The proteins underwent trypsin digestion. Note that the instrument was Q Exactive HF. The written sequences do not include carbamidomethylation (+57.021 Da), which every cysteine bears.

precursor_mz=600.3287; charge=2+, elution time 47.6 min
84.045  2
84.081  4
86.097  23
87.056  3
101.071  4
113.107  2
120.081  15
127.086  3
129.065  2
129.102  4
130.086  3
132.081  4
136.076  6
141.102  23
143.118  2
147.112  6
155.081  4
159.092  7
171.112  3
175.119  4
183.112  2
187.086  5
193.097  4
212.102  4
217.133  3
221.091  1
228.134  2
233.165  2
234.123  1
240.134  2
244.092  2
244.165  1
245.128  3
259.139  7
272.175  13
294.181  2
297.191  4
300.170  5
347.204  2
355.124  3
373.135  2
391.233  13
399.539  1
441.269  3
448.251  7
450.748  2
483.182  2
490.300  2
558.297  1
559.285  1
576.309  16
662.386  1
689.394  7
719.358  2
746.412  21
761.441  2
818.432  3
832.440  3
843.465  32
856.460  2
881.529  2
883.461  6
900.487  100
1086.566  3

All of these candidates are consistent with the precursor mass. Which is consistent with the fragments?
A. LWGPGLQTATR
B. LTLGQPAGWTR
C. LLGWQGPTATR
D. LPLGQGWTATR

A; LWGPGLQTATR. Matched ions (b and y): 11 for A, 2 for B, 4 for C and 4 for D.

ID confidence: firm
Fragment assignments: immonium Q-NH3 at 84.05, immonium L/I at 86.10, immonium Q at 101.07, internal-GP-CO at 127.09, internal-GL-CO at 143.12, internal-GP at 155.08, immonium W at 159.09, internal-GL at 171.11, y1 at 175.12, internal-GPG at 212.10, y2-NH3 at 259.14, a2 at 272.18, b2 at 300.17, y3 at 347.20, y4 at 448.25, y9²⁺ at 450.75, y5-H2O at 558.30, y5-NH3 at 559.29, y5 at 576.31, y6 at 689.39, y7 at 746.41, y8 at 843.47, y9-NH3 at 883.46, y9 at 900.49, y10 at 1086.57